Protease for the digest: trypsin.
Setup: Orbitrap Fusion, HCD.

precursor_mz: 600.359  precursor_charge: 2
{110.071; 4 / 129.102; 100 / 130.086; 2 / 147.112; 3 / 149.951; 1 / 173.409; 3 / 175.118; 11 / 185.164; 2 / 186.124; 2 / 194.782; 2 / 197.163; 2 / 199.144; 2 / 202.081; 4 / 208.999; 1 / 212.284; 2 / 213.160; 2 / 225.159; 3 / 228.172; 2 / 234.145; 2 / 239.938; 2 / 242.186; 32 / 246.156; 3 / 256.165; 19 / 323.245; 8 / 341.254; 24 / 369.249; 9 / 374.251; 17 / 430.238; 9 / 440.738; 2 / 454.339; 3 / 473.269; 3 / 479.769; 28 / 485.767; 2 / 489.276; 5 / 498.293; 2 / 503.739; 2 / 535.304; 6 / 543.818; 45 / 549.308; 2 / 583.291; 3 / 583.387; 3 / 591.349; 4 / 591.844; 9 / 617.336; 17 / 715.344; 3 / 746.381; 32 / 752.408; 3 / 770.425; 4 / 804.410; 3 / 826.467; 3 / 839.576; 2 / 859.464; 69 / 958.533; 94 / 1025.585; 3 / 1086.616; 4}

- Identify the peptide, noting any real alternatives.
  IKVLEQDKAR (confidence 99%)

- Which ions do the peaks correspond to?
  - y8, 958.533
- y7, 859.464
- y9^2, 543.818
- y6, 746.381
- b2, 242.186
- y8^2, 479.769
- b3, 341.254
- y5, 617.336
- y3, 374.251
- y1, 175.118
- y7^2, 430.238
- precursor-NH3^2, 591.844
- b3-H2O, 323.245
- y9-NH3^2, 535.304
- y4, 489.276
- y9, 1086.616
- precursor-H2O^2, 591.349
- b7, 826.467
- y2, 246.156
- b5, 583.387
- b2-NH3, 225.159
- b4, 454.339
- internal-VL, 213.160
- internal-VL-CO, 185.164
- internal-KV, 228.172